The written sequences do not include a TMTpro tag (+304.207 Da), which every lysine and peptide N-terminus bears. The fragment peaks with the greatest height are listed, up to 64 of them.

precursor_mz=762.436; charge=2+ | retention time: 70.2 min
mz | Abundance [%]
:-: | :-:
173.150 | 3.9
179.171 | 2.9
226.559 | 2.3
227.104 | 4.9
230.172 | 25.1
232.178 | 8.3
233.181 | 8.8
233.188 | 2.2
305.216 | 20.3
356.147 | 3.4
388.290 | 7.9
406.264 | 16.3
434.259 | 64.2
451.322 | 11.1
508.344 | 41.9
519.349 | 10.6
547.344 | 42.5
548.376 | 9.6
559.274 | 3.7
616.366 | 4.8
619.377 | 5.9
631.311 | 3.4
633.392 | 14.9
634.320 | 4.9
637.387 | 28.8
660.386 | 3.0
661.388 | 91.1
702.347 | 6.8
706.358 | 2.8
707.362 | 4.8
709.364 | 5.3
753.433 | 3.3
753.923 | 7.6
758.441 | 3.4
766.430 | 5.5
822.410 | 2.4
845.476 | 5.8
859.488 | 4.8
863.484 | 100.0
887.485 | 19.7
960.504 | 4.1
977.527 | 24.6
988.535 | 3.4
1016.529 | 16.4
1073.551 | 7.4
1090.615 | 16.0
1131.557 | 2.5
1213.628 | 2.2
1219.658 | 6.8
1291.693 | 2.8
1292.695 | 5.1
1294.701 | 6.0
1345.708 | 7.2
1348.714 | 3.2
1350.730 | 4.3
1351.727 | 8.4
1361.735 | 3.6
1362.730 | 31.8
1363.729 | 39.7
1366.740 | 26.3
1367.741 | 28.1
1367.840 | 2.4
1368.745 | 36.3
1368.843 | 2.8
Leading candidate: ELNPEEGK
Chance of being right: 0.99
PTMs: only the fixed ones | Elemental formula: C54[13C]14H112N12[15N]4O22 | Cleavages seen: 7 of 7 | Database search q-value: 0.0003 | Species: Mus musculus
Ions assigned:
227.104,int(PE)
305.216,cleaved tag
356.147,int(PEE)
406.264,a1
434.259,b1
451.322,y1
508.344,y2
519.349,a2
547.344,b2
619.377,y3-H2O
633.392,a3
637.387,y3
661.388,b3
753.433,precursor-H2O 2+
753.923,precursor-NH3 2+
758.441,b4
766.430,y4
845.476,y5-H2O
859.488,a5
863.484,y5
887.485,b5
960.504,y6-NH3
977.527,y6
988.535,a6
1016.529,b6
1073.551,b7
1090.615,y7

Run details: The sample derives from Mus musculus. Sample details: run type: fraction series; material: hippocampus; fraction: 27. Digestion was done with trypsin. Mass spectrometer Orbitrap Exploris 480, fragmentation HCD.